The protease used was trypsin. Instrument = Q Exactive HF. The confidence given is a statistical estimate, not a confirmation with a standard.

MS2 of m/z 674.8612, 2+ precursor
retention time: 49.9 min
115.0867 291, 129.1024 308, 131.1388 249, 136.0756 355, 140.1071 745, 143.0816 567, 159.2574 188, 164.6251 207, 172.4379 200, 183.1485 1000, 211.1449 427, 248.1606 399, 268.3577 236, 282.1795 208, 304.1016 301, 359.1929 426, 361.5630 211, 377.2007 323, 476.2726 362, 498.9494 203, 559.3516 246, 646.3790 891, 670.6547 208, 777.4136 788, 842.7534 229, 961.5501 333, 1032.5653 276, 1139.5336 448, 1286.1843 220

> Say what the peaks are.
115.09 → a2
129.10 → y1-H2O
143.08 → b2
248.16 → y2
359.19 → y3-H2O
377.20 → y3
476.27 → y4
646.38 → y6
777.41 → y7
961.55 → y8
1032.57 → y9

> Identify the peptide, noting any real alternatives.
AASSAK[Propionyl]MGLVETK (confidence 90%)

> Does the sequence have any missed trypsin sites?
Zero.

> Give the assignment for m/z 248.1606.
m/z 248.1606 represents y2, namely the last 2 residues (TK), charge 1+.

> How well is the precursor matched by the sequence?
Since the calculated m/z is 674.8607, the error works out to +0.8 ppm.